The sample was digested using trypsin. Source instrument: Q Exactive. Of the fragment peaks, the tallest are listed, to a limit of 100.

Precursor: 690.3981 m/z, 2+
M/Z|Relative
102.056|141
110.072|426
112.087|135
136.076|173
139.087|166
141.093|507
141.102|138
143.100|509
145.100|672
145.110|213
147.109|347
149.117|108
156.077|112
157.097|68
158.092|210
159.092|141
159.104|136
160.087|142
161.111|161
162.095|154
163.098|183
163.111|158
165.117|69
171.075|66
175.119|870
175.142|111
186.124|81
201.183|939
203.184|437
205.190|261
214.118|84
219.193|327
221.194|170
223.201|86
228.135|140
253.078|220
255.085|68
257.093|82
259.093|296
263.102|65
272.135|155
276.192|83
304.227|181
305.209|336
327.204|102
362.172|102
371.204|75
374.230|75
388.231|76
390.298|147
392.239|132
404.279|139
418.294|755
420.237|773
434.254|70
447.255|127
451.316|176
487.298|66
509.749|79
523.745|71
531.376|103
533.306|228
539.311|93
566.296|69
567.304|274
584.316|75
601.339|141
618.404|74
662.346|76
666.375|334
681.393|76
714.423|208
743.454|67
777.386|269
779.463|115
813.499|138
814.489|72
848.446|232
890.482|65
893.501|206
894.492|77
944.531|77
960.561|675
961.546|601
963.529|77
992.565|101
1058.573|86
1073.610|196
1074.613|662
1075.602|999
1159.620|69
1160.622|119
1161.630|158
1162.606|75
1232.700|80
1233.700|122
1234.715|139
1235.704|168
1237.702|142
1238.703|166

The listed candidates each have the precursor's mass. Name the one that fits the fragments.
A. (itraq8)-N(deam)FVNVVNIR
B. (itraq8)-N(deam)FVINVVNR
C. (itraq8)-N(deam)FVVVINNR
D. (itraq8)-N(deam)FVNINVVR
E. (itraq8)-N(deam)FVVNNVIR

(itraq8)-N(deam)FVINVVNR, option B.

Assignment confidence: high, 99%
Assignments:
175.12: y(1)
388.23: y(3)
487.30: y(4)
601.34: y(5)
714.42: y(6)
813.50: y(7)
960.56: y(8)
420.24: b(1)
567.30: b(2)
666.38: b(3)
779.46: b(4)
893.50: b(5)
992.57: b(6)
158.09: y(1)-NH3
272.14: y(2)-NH3
371.20: y(3)-NH3
584.32: y(5)-NH3
1073.61: b(7)-H2O
1074.61: b(7)-NH3
392.24: a(1)
539.31: a(2)
681.39: prec-H2O²⁺
327.20: internal-VIN
112.09: Imm-R-NH3